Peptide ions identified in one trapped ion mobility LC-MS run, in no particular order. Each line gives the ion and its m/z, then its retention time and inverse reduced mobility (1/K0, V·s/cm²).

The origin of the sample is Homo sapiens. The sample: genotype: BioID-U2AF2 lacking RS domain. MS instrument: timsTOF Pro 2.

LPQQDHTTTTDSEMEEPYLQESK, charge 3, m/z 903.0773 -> 1/K0 1.000, RT 54.7 min
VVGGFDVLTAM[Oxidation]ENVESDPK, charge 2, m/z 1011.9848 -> 1/K0 1.228, RT 74.2 min
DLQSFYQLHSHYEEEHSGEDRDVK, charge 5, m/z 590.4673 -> 1/K0 0.876, RT 52.8 min
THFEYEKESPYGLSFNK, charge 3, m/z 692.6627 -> 1/K0 0.942, RT 57.2 min
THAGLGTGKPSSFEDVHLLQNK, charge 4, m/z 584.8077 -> 1/K0 0.948, RT 54.3 min
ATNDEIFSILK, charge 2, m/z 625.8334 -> 1/K0 0.957, RT 79.1 min
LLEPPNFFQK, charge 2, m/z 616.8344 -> 1/K0 0.941, RT 75.7 min
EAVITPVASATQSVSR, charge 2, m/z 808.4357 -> 1/K0 1.075, RT 58.4 min
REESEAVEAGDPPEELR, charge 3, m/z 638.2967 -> 1/K0 0.947, RT 45.1 min
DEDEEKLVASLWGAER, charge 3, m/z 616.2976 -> 1/K0 0.910, RT 81.7 min
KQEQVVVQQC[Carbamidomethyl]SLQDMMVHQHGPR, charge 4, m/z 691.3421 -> 1/K0 0.925, RT 53.9 min
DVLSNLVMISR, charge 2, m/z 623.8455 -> 1/K0 0.939, RT 87.5 min
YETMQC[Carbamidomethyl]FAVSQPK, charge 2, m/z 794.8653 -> 1/K0 1.058, RT 57.5 min
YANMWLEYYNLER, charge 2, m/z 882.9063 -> 1/K0 1.114, RT 84.8 min
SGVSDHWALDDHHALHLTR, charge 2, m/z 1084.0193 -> 1/K0 1.257, RT 53.5 min
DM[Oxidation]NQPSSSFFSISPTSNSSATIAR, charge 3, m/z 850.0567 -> 1/K0 0.992, RT 77.0 min
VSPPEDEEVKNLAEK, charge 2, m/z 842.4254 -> 1/K0 1.146, RT 48.2 min
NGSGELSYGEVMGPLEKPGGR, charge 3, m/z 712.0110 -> 1/K0 0.991, RT 65.0 min
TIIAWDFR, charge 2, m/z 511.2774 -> 1/K0 0.877, RT 75.4 min
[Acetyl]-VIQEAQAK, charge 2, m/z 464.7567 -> 1/K0 0.836, RT 76.8 min
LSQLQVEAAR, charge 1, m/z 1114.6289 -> 1/K0 1.422, RT 44.1 min
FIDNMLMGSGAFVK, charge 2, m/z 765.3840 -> 1/K0 1.049, RT 83.7 min
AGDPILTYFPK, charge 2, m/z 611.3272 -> 1/K0 0.891, RT 77.5 min
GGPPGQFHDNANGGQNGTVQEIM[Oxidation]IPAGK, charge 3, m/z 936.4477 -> 1/K0 1.019, RT 57.7 min
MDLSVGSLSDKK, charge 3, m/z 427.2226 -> 1/K0 0.783, RT 53.0 min
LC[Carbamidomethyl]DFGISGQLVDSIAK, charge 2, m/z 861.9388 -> 1/K0 1.098, RT 85.7 min
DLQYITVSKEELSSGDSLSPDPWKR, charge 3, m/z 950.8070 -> 1/K0 1.110, RT 77.4 min
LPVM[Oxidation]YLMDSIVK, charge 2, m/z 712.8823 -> 1/K0 1.010, RT 87.9 min
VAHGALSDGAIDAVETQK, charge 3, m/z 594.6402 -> 1/K0 0.931, RT 51.4 min
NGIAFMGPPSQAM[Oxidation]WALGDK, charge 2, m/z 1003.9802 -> 1/K0 1.183, RT 82.6 min
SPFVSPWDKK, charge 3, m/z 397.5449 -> 1/K0 0.755, RT 51.9 min
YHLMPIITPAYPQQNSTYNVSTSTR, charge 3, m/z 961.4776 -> 1/K0 1.052, RT 75.1 min
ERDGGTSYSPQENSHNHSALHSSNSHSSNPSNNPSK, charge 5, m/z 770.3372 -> 1/K0 0.949, RT 14.3 min
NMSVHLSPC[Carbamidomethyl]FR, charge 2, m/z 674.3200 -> 1/K0 1.000, RT 55.4 min